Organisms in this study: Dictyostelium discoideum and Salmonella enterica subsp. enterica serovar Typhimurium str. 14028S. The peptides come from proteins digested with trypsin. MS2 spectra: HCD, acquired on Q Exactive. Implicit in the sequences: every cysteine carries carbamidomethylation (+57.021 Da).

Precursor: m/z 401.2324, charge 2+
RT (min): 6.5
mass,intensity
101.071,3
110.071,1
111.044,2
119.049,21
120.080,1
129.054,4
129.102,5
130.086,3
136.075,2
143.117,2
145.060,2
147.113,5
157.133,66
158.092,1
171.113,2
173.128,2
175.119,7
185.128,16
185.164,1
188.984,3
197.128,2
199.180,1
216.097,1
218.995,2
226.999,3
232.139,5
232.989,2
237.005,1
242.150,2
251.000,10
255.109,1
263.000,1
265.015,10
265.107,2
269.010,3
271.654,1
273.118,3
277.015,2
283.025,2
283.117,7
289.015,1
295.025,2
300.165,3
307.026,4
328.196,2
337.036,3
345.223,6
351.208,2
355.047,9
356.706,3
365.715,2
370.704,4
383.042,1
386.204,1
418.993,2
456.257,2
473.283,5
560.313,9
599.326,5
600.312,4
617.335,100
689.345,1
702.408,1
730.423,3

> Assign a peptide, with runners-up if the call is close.
ALGSQLGR
ID confidence: 0.99

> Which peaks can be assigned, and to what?
175.119 y1, 232.139 y2, 345.223 y3, 473.283 y4, 560.313 y5, 617.335 y6, 730.423 y7, 365.715 y7^2, 185.128 b2, 242.150 b3, 158.092 y1-17, 328.196 y3-17, 456.257 y4-17, 271.654 y5-18^2, 599.326 y6-18, 600.312 y6-17, 300.165 y6-18^2, 356.706 y7-18^2, 157.133 a2, 143.117 int LG-28, 145.060 int GS, 171.113 int LG, 216.097 int SQ, 255.109 int GSQ-18, 273.118 int GSQ, 386.204 int LGSQ, 101.071 imm(Q)

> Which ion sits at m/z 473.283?
m/z 473.283 = y4; the last 4 residues (QLGR), charge 1+.

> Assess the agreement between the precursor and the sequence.
m/z calculated: 401.2325. Resulting error: -0.3 ppm.

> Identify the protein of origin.
Dynein heavy chain, cytoplasmic (dhcA, P34036, Dictyostelium discoideum), residues 1986 to 1993.